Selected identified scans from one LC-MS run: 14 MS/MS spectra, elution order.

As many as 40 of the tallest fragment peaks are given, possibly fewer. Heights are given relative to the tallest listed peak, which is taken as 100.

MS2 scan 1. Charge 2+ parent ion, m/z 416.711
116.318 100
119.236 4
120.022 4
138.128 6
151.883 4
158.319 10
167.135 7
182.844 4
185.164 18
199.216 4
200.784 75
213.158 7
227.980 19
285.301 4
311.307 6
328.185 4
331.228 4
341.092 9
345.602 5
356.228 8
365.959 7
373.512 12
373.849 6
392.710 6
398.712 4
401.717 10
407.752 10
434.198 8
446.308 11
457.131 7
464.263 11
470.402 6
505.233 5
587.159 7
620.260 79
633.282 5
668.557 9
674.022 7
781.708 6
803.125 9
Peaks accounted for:
185.16 a2
213.16 b2
328.19 b3
434.20 y4
505.23 y5
620.26 y6
First choice: IVDASGDR [0.90]
Backbone bonds with an ion: 3 of 7
Neutral mass: 831.407 Da

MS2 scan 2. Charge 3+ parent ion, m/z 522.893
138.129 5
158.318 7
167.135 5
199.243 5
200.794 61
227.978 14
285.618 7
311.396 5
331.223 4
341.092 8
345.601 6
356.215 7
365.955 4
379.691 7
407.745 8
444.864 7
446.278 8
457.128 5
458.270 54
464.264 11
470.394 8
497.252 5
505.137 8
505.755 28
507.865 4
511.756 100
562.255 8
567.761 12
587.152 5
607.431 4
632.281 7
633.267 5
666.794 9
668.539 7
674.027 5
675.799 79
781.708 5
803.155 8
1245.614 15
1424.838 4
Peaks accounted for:
379.69 y8++
562.26 y6
567.76 y11++
632.28 y12++
666.79 y13-H2O++
675.80 y13++
First choice: SESEC[+58.0055]SKPVSGDAGR [0.90]
Neutral mass: 1565.657 Da

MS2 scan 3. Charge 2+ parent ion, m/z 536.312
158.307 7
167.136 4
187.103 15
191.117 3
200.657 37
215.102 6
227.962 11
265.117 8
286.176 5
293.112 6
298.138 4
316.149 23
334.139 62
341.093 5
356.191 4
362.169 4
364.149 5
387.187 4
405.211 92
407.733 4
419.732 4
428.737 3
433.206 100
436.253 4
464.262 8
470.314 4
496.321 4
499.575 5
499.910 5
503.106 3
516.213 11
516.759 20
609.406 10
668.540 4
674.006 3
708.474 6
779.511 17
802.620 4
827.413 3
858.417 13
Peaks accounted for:
265.12 a2
293.11 b2
364.15 b3
496.32 y4
609.41 y5
708.47 y6
779.51 y7
First choice: YEAVIVIHK [0.90]
Backbone bonds with an ion: 4 of 8
Neutral mass: 1070.609 Da

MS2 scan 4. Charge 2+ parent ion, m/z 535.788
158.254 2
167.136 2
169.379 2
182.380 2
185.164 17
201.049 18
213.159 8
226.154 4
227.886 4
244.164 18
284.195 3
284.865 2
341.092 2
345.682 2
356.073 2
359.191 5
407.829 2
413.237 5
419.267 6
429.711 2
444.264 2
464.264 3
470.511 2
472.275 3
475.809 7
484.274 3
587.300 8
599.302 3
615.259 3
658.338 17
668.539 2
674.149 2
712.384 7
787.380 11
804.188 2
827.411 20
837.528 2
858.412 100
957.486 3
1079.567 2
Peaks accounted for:
185.16 a2
213.16 b2
226.15 y2-H2O
244.16 y2
284.20 b3
359.19 y3
413.24 b4
429.71 y8++
472.28 y4
484.27 b5
587.30 y5
599.30 b6
658.34 y6
712.38 b7
787.38 y7
827.41 b8
858.41 y8
957.49 y9
First choice: IVAEADIDPK [0.99]
Backbone bonds with an ion: 8 of 9
Neutral mass: 1069.561 Da

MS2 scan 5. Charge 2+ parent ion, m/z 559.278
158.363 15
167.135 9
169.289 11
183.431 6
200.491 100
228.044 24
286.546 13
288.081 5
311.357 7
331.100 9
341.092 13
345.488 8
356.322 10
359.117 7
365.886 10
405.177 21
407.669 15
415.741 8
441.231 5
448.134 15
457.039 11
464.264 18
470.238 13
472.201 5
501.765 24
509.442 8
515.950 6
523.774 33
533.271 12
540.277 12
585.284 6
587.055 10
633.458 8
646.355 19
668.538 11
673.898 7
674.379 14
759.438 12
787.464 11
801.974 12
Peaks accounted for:
288.08 b3
359.12 b4
405.18 y3
415.74 y7++
472.20 b5
501.77 y9++
533.27 y4
585.28 b6
646.36 y5
759.44 y6
First choice: DGDALLKPC[+58.0055]K [0.90]
Neutral mass: 1116.541 Da

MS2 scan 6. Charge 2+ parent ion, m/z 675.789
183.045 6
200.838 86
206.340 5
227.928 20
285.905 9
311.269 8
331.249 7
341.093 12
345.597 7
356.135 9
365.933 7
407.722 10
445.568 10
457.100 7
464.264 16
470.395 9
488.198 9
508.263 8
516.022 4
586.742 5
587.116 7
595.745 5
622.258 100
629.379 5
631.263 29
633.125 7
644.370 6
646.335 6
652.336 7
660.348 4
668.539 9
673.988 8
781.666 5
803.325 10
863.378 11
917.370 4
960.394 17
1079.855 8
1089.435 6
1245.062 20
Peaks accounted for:
488.20 b5
863.38 y8
960.39 b9
1089.44 b10
First choice: TGAEEPM(ox)EVETAA [0.90]
Backbone bonds with an ion: 3 of 12
Neutral mass: 1349.563 Da

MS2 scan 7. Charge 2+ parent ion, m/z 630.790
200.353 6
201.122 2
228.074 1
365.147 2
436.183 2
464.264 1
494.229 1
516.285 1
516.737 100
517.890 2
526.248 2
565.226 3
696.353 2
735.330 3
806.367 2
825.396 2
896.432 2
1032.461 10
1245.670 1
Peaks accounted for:
201.12 a2
365.15 y3
436.18 y4
516.74 y10++
526.25 b5
565.23 y5
696.35 b7
735.33 y7
806.37 y8
825.40 b8
896.43 b9
1032.46 y10
First choice: DIPEAVAEAC[+58.0055]GK [0.90]
Neutral mass: 1259.565 Da

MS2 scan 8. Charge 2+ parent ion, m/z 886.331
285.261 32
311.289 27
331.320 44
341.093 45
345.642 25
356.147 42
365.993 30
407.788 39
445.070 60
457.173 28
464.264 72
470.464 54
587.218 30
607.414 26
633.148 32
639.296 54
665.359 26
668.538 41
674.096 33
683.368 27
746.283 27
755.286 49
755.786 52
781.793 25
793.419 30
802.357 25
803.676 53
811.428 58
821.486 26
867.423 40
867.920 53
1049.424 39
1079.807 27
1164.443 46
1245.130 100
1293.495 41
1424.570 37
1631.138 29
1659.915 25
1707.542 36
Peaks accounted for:
746.28 y12-H2O++
755.29 y12++
755.79 y12++ M+1
1049.42 y8
1164.44 y9
1293.50 y10
First choice: DFSEEDC[+58.0055]SYTDQFK [0.90]
Neutral mass: 1770.647 Da

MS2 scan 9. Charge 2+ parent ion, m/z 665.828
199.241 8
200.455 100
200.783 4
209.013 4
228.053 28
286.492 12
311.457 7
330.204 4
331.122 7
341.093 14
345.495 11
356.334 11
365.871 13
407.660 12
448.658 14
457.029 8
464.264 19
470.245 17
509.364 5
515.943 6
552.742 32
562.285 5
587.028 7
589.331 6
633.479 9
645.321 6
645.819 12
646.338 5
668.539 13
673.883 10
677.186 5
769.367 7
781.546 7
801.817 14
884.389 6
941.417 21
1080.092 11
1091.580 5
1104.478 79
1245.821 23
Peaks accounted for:
552.74 y10++
562.29 b5
769.37 y7
884.39 y8
941.42 y9
1104.48 y10
First choice: IIYGDSTADTFK [0.90]
Backbone bonds with an ion: 4 of 11
Neutral mass: 1329.641 Da

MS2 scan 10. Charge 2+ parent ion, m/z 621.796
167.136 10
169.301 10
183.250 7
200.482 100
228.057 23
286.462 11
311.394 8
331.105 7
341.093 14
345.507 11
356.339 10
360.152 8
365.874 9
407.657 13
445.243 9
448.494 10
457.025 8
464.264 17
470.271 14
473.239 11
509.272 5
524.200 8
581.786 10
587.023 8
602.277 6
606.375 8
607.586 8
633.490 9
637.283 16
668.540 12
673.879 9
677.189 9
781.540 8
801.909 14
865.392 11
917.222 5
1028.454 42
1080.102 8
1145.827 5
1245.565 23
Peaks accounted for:
524.20 y4
637.28 y5
865.39 y7
1028.45 y8
First choice: LTYDIIESC[+58.0055]K [0.90]
Neutral mass: 1241.577 Da

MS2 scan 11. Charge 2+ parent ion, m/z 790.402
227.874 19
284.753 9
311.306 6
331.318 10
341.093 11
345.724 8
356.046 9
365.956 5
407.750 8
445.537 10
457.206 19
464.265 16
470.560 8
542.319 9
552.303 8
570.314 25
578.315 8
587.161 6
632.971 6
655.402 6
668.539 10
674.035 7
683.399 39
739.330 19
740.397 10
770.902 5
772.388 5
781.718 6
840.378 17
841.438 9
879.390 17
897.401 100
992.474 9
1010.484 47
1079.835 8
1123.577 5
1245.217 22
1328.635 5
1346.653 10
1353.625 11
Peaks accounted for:
542.32 a5
552.30 b5-H2O
570.31 b5
578.32 y6
655.40 a6
683.40 b6
739.33 y7
840.38 y8
879.39 y9-H2O
897.40 y9
992.47 y10-H2O
1010.48 y10
1123.58 y11
1328.64 b13-H2O
1346.65 b13
1353.63 y13
First choice: ILDDILGTC[+58.0055]SSGISK [0.90]
Neutral mass: 1578.789 Da

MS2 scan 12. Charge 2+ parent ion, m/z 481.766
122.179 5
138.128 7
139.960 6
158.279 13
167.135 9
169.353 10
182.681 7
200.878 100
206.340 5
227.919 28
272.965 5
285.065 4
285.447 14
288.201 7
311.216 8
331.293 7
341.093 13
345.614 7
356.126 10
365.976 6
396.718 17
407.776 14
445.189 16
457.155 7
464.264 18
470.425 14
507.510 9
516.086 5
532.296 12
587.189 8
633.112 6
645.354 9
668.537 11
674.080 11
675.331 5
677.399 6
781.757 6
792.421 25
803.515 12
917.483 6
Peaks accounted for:
288.20 y2
396.72 y6++
645.35 y5
675.33 b6
792.42 y6
First choice: VAFLEDLR [0.90]
Backbone bonds with an ion: 3 of 7
Neutral mass: 961.517 Da

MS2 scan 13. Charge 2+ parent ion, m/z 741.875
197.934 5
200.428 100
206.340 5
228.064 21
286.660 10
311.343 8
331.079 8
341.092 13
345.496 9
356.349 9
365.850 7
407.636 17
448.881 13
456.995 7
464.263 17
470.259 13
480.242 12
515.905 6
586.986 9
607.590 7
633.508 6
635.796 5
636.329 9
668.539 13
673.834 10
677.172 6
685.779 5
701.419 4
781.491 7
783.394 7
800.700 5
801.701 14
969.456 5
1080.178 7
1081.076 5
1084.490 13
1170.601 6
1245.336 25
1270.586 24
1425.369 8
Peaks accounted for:
480.24 y4
635.80 y12++
636.33 y6
783.39 y7
969.46 y9
1084.49 y10
1270.59 y12
First choice: IVSVDDAFGVAFDK [0.90]
Backbone bonds with an ion: 6 of 13
Neutral mass: 1481.735 Da

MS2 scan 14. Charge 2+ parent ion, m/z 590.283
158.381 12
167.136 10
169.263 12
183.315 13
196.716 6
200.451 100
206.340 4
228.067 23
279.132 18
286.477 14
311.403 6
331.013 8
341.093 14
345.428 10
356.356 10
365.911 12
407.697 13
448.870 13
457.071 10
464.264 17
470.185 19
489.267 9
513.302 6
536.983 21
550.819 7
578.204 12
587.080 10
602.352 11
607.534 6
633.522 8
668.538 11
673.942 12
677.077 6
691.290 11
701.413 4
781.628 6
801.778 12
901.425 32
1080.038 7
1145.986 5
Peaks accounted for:
279.13 y2
489.27 y4
578.20 b5
602.35 y5
691.29 b6
901.43 b8
First choice: DDAEFLPIPY [0.90]
Backbone bonds with an ion: 3 of 9
Neutral mass: 1178.551 Da

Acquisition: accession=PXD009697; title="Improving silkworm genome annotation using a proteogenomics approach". This sample is of Bombyx mori origin. Proteogenomic reannotation of the silkworm genome using about 9.8 million mass spectra pooled from earlier proteomics analyses of many silkworm tissues (silk glands, gonads, head, brain, endocrine glands, hemolymph, fat body, embryo) of domestic silkworm and posterior silk gland of wild silkworm. Spectra were searched to find new genes, splice variants and corrected gene models. Proteins extracted, separated by SDS-PAGE, in-gel digested; peptides analysed by shotgun nanoflow LC-MS/MS on an Ettan MDLC system coupled to an LTQ-Orbitrap. Peptides were generated by digestion with trypsin. The experiment used LTQ Orbitrap as its mass spectrometer.